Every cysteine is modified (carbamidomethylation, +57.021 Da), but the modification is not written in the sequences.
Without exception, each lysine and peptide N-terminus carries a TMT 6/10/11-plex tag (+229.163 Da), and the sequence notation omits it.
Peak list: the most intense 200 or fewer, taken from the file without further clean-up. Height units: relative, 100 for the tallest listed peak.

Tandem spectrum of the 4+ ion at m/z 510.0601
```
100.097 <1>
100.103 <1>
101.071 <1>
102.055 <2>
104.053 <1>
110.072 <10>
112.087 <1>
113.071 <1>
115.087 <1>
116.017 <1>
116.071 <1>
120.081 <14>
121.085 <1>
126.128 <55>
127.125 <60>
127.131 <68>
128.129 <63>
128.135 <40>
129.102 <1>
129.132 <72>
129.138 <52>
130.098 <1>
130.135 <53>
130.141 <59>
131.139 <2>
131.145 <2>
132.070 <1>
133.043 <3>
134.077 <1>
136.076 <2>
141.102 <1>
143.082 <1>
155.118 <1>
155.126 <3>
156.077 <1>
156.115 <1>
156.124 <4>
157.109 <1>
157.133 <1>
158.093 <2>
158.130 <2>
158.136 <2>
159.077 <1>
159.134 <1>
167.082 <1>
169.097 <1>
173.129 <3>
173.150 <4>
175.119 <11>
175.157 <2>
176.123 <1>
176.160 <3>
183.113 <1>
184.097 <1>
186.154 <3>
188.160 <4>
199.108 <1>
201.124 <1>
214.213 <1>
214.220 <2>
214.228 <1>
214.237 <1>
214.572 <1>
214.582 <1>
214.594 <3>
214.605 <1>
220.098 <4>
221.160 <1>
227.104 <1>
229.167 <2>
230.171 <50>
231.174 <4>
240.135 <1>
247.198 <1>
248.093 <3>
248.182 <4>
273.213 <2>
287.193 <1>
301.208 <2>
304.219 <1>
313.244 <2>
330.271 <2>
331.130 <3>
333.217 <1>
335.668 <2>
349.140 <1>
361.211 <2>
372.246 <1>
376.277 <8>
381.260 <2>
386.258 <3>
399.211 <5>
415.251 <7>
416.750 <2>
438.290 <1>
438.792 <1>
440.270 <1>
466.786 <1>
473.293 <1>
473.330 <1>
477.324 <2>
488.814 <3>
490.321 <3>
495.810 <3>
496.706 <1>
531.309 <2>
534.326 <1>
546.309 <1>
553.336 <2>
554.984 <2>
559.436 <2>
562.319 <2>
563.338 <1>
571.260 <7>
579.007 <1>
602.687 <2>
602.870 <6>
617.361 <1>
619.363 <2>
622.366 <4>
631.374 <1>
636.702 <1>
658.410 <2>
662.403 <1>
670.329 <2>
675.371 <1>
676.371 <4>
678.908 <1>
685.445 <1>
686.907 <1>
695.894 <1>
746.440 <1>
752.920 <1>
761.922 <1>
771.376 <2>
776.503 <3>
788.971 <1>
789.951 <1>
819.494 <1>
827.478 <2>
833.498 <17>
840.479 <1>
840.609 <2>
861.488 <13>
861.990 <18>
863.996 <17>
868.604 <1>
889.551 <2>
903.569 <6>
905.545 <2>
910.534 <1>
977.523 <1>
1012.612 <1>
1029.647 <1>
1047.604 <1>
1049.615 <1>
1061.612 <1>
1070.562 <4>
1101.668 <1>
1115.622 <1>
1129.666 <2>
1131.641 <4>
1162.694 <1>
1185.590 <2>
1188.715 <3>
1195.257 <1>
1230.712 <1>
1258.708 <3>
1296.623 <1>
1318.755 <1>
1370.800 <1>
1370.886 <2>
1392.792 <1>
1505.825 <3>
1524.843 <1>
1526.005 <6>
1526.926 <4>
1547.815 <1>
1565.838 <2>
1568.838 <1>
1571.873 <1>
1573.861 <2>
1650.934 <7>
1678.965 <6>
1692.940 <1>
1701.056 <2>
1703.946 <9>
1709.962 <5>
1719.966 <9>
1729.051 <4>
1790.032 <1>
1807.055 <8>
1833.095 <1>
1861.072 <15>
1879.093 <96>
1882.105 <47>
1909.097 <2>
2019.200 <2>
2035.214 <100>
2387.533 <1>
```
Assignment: MKDVEKENK
Estimated confidence: 0.90
Could also be: -
Modified residues: only the fixed ones; Elemental formula: C78[13C]16H161N17[15N]4O25S; Mass error: +0.1 ppm
Peak labels: 102.055 (Imm-E), 104.053 (Imm-M), 126.128 (reporter ion), 127.125 (reporter ion), 127.131 (reporter ion), 128.129 (reporter ion), 128.135 (reporter ion), 129.132 (reporter ion), 129.138 (reporter ion), 130.135 (reporter ion), 130.141 (reporter ion), 131.139 (reporter ion), 131.145 (reporter ion), 230.171 (whole tag), 231.174 (whole tag 13C), 333.217 (a1), 361.211 (b1), 376.277 (y1), 466.786 (b4^2), 473.293 (y2-NH3), 488.814 (y4^2), 490.321 (y2), 531.309 (b5^2), 553.336 (y5^2), 602.870 (y6^2), 619.363 (y3), 833.498 (b3), 1061.612 (b5)

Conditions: The sample under study is from Homo sapiens. Recorded for this sample: strain: iPSC line with NKX2-1 GFP and SFTPC tdTomato reporters; material: iPSC-derived alveolar epithelial type 2 cells; genotype: doxycycline-inducible KRAS G12D in AAVS1; extract: whole proteome; tmt mix: doxycycline vs vehicle. The sample was digested using trypsin. The instrument was Q Exactive HF-X. Multiply charged fragments may be listed at their singly charged m/z, since the data were charge-deconvoluted.